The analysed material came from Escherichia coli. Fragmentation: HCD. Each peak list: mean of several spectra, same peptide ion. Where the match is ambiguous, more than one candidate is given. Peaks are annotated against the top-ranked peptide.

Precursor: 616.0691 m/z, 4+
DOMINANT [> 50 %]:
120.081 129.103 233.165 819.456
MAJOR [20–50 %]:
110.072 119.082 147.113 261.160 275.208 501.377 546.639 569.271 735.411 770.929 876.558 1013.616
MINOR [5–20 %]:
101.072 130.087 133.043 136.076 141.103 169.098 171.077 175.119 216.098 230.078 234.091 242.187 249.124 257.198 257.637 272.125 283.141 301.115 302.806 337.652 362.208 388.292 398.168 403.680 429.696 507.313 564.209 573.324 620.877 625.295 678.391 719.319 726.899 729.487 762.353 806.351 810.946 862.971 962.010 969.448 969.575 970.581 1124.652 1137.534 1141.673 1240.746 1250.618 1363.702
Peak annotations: 147.11: y1, 275.21: y2, 388.29: y3, 501.38: y4, 729.49: y6, 876.56: y7, 1013.62: y8, 507.31: y8 2+, 1141.67: y9, 1240.75: y10, 620.88: y10 2+, 678.39: y11 2+, 735.41: y12 2+, 770.93: y13 2+, 819.46: y14 2+, 546.64: y14 3+, 862.97: y15 2+, 261.16: b2, 362.21: b3, 129.10: y1-H2O, 130.09: y1-NH3, 257.20: y2-H2O, 1124.65: y9-NH3, 726.90: y12-NH3 2+, 810.95: y14-NH3 2+, 962.01: y17-NH3 2+, 719.32: b6-H2O, 806.35: b7-H2O, 233.17: a2, 141.10: PA-CO internal, 169.10: PA internal, 216.10: TN internal, 230.08: ND internal, 242.19: LK internal, 249.12: FT internal, 283.14: PAN internal, 301.12: AND internal, 398.17: PAND internal, 625.30: PANDVQ internal, 101.07: imm Q, 110.07: imm H, 120.08: imm F, 133.04: imm C(cam)
Top candidate: LFTC[Carbamidomethyl]TNSPANDVQHFIDILKK
Match probability: 0.99
Modified residues: carbamidomethylation on C4
Chemical formula: C110H173N29O33S
Share of listed intensity explained: 80%
Cleavages seen: 16 of 20